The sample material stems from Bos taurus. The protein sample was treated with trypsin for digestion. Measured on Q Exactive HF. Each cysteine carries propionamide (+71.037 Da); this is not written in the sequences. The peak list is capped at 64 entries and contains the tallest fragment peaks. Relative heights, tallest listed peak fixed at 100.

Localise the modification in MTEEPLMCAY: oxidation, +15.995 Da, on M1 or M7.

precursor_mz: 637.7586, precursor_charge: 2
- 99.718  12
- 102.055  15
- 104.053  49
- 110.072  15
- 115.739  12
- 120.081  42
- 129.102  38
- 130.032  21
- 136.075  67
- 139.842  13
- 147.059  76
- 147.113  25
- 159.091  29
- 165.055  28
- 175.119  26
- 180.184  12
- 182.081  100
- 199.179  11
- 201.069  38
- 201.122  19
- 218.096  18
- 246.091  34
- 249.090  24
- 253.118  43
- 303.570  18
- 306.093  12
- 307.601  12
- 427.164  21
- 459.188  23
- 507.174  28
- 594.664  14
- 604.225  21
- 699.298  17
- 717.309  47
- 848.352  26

Site assignment: M1 (M(ox)TEEPLMCAY). With the modification on M1 there is a fit to b2 at 249.090, b4 at 507.174 and b6 at 717.309; with it on M7 there is not.

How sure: almost certain
Marked peaks:
  102.055 E immonium
  104.053 M immonium
  136.075 Y immonium
  182.081 y1
  218.096 internal CA-CO
  246.091 internal CA
  249.090 b2
  253.118 y2
  306.093 internal MC
  427.164 y3
  507.174 b4
  604.225 b5
  699.298 b6-H2O
  717.309 b6
  848.352 b7